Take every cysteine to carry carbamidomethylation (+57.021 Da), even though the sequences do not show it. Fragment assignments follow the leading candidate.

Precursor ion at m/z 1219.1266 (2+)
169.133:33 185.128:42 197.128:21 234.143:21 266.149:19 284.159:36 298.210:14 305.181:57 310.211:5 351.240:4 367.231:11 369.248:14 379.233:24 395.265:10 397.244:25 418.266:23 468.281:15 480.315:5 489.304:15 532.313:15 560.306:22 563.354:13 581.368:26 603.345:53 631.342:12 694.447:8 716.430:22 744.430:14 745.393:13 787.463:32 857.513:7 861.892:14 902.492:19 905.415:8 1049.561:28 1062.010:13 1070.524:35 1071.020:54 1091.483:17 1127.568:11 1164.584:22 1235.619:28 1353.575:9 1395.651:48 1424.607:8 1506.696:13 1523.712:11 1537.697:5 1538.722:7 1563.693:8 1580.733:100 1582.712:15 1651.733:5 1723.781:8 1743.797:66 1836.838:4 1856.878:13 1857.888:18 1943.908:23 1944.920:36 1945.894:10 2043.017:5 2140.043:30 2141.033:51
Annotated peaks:
y2 234.14
y3 305.18
y4 418.27
y5 489.30
y6 603.35
y7 716.43
y8 787.46
y9 902.49
y10 1049.56
y11 1164.58
y12 1235.62
y13 1395.65
y14 1523.71
y15 1580.73
y16 1743.80
y17 1856.88
y18 1943.91
y20 2140.04
y20(2+) 1070.52
b2 185.13
b3 298.21
b4 395.27
b6 581.37
b7 694.45
b8 857.51
y14-NH3 1506.70
y15-NH3 1563.69
y20-NH3(2+) 1062.01
b6-H2O 563.35
int. PV-CO 169.13
int. PV 197.13
int. PVS-H2O 266.15
int. PVS 284.16
int. IPV 310.21
int. IPVS 397.24
int. PVSLY 560.31
y20(2+)+i 1071.02
y17+i 1857.89
y18+i 1944.92
y20+i 2141.03
Hits:
- AIIPVSLYGQCADFDAINAIASK - secure, 99%
Modified residues: only the fixed ones | Theoretical neutral mass: 2436.2359 Da | Explained intensity: 82% | Order taken from the database: A1-I2, S22-K23

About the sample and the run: The sample was taken from Pseudomonas aeruginosa PAO1. Sample conditions: strain: PAO1; material: cell lysate; medium: iron-starvation medium. Proteins were subjected to digestion with trypsin. Data were collected on Q Exactive.